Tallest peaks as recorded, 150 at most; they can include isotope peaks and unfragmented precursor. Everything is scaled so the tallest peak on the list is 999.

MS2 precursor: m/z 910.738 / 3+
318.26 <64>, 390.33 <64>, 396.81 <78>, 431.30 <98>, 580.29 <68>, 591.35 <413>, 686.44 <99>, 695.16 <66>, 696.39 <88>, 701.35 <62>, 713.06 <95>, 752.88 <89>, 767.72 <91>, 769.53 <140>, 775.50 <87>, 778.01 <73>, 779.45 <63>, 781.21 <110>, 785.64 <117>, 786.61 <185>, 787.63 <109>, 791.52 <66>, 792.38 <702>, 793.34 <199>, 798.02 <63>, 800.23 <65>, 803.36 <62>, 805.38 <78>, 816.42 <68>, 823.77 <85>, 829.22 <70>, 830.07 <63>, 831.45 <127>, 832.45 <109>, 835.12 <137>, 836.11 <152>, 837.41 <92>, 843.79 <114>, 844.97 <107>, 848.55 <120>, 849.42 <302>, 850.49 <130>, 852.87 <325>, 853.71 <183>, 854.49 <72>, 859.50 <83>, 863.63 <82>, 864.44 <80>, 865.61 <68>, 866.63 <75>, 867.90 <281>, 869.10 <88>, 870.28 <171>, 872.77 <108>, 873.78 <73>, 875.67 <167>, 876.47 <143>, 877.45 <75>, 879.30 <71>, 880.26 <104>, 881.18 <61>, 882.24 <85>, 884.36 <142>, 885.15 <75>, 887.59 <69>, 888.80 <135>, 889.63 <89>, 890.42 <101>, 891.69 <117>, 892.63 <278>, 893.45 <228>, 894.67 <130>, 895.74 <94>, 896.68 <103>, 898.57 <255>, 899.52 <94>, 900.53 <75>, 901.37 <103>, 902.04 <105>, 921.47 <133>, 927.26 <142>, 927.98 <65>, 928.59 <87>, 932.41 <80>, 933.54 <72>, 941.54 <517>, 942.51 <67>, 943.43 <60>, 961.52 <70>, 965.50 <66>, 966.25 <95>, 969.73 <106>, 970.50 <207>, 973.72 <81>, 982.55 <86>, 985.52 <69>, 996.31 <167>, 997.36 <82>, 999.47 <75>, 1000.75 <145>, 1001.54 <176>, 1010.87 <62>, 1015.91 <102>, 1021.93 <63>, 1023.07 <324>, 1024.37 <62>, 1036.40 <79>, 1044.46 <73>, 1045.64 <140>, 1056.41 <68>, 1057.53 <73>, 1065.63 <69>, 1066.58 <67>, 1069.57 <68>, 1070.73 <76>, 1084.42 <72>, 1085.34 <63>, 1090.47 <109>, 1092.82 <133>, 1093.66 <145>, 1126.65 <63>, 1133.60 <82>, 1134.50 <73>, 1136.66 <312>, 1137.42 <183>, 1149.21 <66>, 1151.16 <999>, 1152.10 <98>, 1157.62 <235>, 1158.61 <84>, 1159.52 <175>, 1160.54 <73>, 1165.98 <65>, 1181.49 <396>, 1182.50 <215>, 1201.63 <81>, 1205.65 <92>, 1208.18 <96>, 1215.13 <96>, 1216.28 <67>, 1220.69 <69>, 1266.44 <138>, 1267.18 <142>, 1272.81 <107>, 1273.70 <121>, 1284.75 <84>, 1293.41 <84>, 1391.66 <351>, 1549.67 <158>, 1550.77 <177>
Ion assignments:
580.29: y4
695.16: y5 +D
792.38: y6 +P
921.47: y7 +E
1084.42: y8 +Y
1181.49: y9 +P
591.35: y9++
713.06: y11++ +DQ
786.61: y12++ +F
867.90: y13++ +Y
941.54: y14++ +F
1023.07: y15++ +Y
1157.62: y18++ +PAT
1266.44: y20++ +MS
686.44: b7
849.42: b8 +Y
1159.52: b10 +FY
1549.67: b13 +FDQ
775.50: b13++
831.45: b8-H2O
793.34: y6 13C
850.49: b8 13C
1085.34: y8 13C
1160.54: b10 13C
1182.50: y9 13C
1550.77: b13 13C
Ranked matches:
1. VVMSPATYFYFDQPYEPDFEER | 90%
Modifications: none; Intensity explained: 28%; Bonds covered: 13 of 21; Source protein: beta-N-acetylhexosaminidase (A0A8W8NSB9); Organism: Magallana gigas; Measured neutral mass: 2729.192 Da; Order taken from the database: M3-S4, P5-T7, D12-Q13, F19-R22

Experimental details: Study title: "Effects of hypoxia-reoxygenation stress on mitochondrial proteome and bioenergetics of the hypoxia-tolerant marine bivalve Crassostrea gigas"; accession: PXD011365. This one is from Magallana gigas. Conditions of this sample: material: gill mitochondria; extract: phosphoprotein-enriched mitochondrial proteins. The digest was prepared with trypsin. Fragment masses are of low resolution, good to about 0.5 m/z.